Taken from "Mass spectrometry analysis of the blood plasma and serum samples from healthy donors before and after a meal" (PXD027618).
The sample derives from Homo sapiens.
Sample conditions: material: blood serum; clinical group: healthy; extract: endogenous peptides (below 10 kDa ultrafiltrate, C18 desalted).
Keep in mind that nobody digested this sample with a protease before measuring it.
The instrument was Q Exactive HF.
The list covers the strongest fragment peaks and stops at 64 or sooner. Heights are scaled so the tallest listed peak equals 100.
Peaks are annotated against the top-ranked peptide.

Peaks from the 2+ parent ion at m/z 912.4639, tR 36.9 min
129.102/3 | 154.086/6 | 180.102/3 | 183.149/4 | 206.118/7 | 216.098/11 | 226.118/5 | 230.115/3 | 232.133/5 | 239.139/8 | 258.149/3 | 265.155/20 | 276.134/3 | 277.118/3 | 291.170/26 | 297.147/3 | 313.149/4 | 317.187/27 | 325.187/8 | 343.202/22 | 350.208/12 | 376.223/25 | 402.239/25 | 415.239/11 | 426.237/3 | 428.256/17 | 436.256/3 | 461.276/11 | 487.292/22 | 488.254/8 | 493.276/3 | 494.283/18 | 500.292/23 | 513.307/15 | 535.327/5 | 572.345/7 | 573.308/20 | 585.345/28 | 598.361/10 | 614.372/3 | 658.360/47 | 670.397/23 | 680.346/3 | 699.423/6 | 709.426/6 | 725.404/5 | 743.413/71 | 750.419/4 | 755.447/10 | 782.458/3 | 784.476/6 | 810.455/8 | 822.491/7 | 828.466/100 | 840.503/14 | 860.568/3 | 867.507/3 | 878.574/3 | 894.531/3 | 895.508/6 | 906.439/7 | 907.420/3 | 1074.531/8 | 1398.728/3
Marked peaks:
- 906.439: y8
- 1074.531: y10 +PA
- 1398.728: y13 +PQV
- 216.098: b2 +SQ
- 313.149: b3 +P
- 426.237: b4 +L
- 750.419: b7 +PQV
- 276.134: y2-H2O
- 277.118: y2-NH3
Matches:
1) SQPLPQVPAPAQSQTQF (90%)
PTMs: none
Formula: C81H126N22O26
Theoretical neutral mass: 1822.9214 Da
Error: -4.4 ppm
Share of listed intensity explained: 6%
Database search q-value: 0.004